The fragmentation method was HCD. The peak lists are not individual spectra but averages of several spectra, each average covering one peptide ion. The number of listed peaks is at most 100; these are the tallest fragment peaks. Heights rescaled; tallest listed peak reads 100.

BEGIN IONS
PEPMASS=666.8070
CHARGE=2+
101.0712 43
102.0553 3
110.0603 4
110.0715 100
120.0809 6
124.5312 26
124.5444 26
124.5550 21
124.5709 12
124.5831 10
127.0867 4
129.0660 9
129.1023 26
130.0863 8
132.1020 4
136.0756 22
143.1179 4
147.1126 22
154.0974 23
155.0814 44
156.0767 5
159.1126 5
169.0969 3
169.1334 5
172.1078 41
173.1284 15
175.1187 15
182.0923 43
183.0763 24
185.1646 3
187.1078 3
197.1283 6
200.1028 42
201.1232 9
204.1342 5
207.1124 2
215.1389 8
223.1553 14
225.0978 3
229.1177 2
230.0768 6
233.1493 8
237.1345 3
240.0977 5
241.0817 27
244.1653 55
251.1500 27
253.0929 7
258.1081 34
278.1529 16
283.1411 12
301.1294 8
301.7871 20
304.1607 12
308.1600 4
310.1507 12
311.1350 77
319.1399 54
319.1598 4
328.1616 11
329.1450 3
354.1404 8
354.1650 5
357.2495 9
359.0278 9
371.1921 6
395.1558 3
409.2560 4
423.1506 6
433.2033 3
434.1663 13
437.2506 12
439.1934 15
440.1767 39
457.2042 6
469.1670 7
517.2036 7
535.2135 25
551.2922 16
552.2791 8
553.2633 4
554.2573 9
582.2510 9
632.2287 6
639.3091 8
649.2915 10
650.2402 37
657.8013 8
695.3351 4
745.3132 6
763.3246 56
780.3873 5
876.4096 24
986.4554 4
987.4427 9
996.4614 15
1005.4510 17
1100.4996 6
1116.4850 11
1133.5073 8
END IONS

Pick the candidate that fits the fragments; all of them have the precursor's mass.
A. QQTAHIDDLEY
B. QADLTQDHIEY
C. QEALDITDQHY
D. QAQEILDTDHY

Best fit: D
Matches (b and y ions) = 1 for A, 3 for B, 3 for C and 11 for D.

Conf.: almost certain, 99%
What each peak is:
a1: 101.07
imm E: 102.06
imm H: 110.07
imm Y: 136.08
a2: 172.11
b2-H2O: 182.09
b2-NH3: 183.08
b2: 200.10
int LD-CO: 201.12
int DH-CO: 225.10
int LD: 229.12
int QE-H2O: 240.10
int DH: 253.09
int QE: 258.11
y2-H2O: 301.13
b3-H2O: 310.15
b3-NH3: 311.14
y2: 319.14
b3: 328.16
int AQE: 329.15
int TDH: 354.14
int QEI: 371.19
y3: 434.17
b4-H2O: 439.19
b4-NH3: 440.18
b4: 457.20
int DTDH: 469.17
y4-H2O: 517.20
y4: 535.21
b5-H2O: 552.28
b5-NH3: 553.26
y5-H2O: 632.23
y5: 650.24
parent-H2O 2+: 657.80
y6-H2O: 745.31
y6: 763.32
b7-H2O: 780.39
y7: 876.41
y8-H2O: 987.44
b9-H2O: 996.46
y8: 1005.45
y9-NH3: 1116.49
y9: 1133.51